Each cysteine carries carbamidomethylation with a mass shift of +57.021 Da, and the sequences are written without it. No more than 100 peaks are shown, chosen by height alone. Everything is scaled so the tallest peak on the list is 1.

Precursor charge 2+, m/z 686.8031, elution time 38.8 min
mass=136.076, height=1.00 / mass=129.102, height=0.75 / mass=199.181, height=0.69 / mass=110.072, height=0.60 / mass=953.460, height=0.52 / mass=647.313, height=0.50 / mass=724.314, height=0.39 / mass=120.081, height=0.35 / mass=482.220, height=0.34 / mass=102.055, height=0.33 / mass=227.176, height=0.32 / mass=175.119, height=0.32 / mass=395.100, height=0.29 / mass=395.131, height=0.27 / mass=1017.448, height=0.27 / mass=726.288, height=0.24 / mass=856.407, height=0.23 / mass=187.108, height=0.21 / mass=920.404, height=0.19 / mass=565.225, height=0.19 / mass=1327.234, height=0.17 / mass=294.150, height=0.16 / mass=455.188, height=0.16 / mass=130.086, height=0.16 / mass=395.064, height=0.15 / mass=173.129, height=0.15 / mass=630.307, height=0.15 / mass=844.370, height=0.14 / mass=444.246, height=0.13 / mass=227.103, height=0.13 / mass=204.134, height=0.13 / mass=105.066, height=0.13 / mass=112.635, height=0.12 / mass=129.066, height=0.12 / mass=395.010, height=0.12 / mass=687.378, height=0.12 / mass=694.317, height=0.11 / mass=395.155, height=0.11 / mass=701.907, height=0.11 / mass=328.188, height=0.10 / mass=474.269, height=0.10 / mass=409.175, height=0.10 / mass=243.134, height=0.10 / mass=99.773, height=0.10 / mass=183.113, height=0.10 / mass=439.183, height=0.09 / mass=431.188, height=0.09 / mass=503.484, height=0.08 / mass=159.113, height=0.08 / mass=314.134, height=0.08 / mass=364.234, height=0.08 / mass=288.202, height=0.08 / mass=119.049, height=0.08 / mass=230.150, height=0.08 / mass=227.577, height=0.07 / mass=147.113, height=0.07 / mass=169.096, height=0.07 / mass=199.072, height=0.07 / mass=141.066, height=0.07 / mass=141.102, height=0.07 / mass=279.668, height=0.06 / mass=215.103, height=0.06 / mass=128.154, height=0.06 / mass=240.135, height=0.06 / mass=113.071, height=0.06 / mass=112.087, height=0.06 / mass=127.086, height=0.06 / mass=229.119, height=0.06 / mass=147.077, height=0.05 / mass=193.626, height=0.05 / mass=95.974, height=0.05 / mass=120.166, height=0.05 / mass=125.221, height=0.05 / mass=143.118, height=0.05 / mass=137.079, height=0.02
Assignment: LDDFREDCFR
Est. probability: 80%
Peaks accounted for: imm(E) (102.055); imm(R-NH3) (112.087); imm(F) (120.081); y1 (175.119); b2 (229.119); y3 (482.220); b5 (647.313); y5 (726.288)

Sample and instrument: Sample organism: Schistosoma mansoni. Sample details: material: esophageal fragment; time: adult, 45 days after mouse infection. The peptides result from digestion with trypsin.